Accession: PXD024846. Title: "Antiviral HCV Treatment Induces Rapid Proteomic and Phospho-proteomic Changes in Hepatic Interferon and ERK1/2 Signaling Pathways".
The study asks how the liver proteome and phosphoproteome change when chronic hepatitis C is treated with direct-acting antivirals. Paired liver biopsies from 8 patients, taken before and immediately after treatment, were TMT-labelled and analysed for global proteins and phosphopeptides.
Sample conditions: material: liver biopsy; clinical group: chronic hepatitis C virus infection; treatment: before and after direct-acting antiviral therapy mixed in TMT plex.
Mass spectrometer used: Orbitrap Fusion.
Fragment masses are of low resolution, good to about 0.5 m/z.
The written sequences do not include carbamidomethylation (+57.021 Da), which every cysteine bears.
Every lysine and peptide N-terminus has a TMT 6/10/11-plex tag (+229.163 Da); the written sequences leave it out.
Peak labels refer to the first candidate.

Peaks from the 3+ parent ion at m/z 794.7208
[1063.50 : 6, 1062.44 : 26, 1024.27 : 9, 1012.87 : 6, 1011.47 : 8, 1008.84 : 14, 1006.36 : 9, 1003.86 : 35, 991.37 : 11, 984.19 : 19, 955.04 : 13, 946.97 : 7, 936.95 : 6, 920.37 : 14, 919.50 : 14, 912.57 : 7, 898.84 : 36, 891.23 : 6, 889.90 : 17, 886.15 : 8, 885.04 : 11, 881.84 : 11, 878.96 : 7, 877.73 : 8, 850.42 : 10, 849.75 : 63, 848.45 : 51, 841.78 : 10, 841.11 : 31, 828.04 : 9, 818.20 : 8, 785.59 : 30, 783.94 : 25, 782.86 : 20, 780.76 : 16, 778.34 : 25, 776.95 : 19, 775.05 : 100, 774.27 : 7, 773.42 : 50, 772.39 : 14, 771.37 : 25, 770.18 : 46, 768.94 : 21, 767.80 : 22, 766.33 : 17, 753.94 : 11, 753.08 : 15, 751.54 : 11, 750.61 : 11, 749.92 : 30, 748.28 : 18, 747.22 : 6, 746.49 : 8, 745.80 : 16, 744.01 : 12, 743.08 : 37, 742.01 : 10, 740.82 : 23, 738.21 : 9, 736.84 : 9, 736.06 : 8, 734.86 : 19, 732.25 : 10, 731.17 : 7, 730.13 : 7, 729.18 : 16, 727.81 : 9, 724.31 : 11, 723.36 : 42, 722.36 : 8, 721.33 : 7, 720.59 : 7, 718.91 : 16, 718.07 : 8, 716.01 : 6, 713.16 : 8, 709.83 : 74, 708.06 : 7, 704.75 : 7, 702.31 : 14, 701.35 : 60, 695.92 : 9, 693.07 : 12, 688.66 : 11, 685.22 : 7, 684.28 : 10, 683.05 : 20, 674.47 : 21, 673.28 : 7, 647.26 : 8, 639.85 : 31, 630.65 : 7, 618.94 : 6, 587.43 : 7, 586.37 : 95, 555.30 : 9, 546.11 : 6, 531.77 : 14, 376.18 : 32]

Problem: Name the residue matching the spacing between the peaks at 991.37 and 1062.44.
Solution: Peak-to-peak difference 71.07; matches alanine (A), residue mass 71.04.

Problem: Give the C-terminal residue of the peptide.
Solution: Lysine, K.

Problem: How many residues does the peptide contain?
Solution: Its length is 17 residues.

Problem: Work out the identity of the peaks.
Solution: y1 = 376.18 | b8²⁺ = 531.77 | y3 = 586.37 | y3+i = 587.43 | b10-H3PO4²⁺ = 639.85 | y10-H3PO4²⁺ = 647.26 | b10²⁺ = 688.66 | y4 = 701.35 | y4+i = 702.31 | b12-H3PO4²⁺ = 718.91 | b11²⁺ or y11²⁺ = 732.25 | b12²⁺ = 767.80 | b5 = 773.42 | b5+i = 774.27 | b13²⁺ = 841.11 | y5 = 848.45 | b14-H3PO4²⁺ = 849.75 | b14²⁺ = 898.84 | y6 = 919.50 | b16-H3PO4²⁺ = 955.04 | b7 = 991.37 | b16²⁺ = 1003.86 | y16²⁺ = 1012.87 | b8 = 1062.44 | b8+i = 1063.50

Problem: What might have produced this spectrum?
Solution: QSTQVM(ox)AAS(ph)M(ox)SAFDPLK
Confidence in the match: 90%
Competing matches: QSTQVM(ox)AASM(ox)S(ph)AFDPLK (confidence 5%)

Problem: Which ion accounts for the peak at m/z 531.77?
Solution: The identity of the m/z 531.77 peak is b8²⁺: the first 8 residues (QSTQVMAA), charge 2+.

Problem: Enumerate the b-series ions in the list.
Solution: b5, b7, b8, b10, b12, b13, b14 and b16.